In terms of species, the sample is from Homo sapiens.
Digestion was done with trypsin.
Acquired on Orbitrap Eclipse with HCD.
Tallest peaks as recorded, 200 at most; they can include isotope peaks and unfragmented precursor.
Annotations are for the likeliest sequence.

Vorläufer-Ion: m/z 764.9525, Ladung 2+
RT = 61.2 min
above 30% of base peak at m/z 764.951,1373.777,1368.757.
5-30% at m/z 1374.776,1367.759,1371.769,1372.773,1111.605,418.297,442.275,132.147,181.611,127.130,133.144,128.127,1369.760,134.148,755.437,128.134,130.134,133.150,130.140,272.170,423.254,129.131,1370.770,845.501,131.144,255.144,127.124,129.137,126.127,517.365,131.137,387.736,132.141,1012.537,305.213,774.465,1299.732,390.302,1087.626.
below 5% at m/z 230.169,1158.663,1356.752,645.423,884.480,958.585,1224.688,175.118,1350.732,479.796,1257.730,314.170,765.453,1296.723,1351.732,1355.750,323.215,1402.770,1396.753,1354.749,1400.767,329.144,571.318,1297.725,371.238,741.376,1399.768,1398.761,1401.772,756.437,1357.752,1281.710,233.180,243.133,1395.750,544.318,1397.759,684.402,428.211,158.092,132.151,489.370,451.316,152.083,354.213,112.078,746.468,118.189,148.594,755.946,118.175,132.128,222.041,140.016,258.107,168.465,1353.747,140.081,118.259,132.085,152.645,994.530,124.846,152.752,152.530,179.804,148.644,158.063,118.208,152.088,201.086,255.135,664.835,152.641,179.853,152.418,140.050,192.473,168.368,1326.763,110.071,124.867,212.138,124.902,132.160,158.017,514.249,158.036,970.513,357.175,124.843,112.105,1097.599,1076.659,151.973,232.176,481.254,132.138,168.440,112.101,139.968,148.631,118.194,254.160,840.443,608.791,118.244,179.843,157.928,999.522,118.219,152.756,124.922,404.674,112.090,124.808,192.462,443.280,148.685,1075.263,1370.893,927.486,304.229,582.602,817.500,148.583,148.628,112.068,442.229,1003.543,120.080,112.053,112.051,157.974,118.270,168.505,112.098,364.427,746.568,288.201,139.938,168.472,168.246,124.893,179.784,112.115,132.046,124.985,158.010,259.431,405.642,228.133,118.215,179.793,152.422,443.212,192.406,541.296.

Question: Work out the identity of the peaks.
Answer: y1 +R at 175.118, y2 +P at 272.170, y3 +V at 371.238, y4 +A at 442.275, y5 +E at 571.318, y6 +L at 684.402, y7 +A at 755.437, y8 +E at 884.480, y9 +Q at 1012.537, y10 +V at 1111.605, b1 +(tmtpro)-L at 418.297, b2 +V at 517.365, b3 +Q at 645.423, b4 +E at 774.465, b5 +A at 845.501, b6 +L at 958.585, b7 +E at 1087.626, b8 +A at 1158.663, b9 +V at 1257.730, y1-17 at 158.092, y2-18 at 254.160, y2-17 at 255.144, y3-17 at 354.213, y9-18 at 994.530, a1 at 390.302, a2 at 489.370, a4 at 746.468, precursor^2+ at 764.951, internal-EAL at 314.170, internal-QEA at 329.144, internal-VQE at 357.175, internal-VQEA at 428.211, internal-QEAL at 442.229, internal-EALE at 443.212, cleaved tag at 305.213, reporter at 126.127, reporter at 127.124, reporter at 127.130, reporter at 128.127, reporter at 128.134, reporter at 129.131, reporter at 129.137, reporter at 130.134, reporter at 130.140, reporter at 131.137, reporter at 131.144, reporter at 132.138, reporter at 132.141, reporter at 132.147, reporter at 132.151, reporter at 133.144, reporter at 133.150, reporter at 134.148, y4 isotope at 443.280, y7 isotope at 756.437, precursor^2+ isotope at 765.453

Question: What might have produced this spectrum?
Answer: (tmtpro)-LVQEALEAVPR
Reliability: very strong

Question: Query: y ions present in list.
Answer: y1, y2, y3, y4, y5, y6, y7, y8, y9 and y10.

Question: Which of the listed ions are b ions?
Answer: b1, b2, b3, b4, b5, b6, b7, b8 and b9.

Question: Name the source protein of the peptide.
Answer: Periodic tryptophan protein 2 homolog (PWP2, Q15269), residues 774 to 784.

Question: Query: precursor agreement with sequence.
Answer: Calculated m/z 764.9545 implies an error of -2.7 ppm.